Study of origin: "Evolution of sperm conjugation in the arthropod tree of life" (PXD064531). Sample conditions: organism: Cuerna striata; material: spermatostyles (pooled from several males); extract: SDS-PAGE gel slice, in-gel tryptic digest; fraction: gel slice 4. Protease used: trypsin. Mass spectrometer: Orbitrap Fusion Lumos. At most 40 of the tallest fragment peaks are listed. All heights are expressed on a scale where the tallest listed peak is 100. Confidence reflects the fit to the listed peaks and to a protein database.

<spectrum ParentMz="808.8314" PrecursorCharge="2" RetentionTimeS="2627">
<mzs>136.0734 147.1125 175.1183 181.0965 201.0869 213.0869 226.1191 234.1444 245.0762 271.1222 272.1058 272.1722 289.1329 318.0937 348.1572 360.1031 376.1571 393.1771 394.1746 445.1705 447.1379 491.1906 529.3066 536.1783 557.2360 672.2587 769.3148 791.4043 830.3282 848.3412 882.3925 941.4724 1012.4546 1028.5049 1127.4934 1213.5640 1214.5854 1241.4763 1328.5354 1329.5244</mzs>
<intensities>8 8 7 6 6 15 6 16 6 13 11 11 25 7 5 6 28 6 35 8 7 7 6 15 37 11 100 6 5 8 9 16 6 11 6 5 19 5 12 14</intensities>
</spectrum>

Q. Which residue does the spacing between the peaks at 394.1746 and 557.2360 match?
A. A gap of 163.0614 fits tyrosine (Y), residue mass 163.0633.

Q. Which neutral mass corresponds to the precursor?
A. The expression (m/z − 1.00728) × 2 evaluates to 1615.648 Da.

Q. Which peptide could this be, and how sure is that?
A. C[Carbamidomethyl]KSDDELPDYC[Carbamidomethyl]SK 0.99

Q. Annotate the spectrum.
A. 769.3148 -> y6+, 557.2360 -> y4+, 394.1746 -> y3+, 376.1571 -> y6-H2O++, 289.1329 -> b2+, 234.1444 -> y2+, 536.1783 -> internal-PDYC[Carbamidomethyl], 213.0869 -> internal-PD, 271.1222 -> b2-H2O+, 1328.5354 -> y11+, 272.1058 -> b2-NH3+, 672.2587 -> y5+, 882.3925 -> y7+, 147.1125 -> y1+, 136.0734 -> Y immonium, 848.3412 -> b7+, 318.0937 -> internal-SDD, 491.1906 -> b4+, 360.1031 -> internal-DDE, 245.0762 -> internal-DE, 830.3282 -> b7-H2O+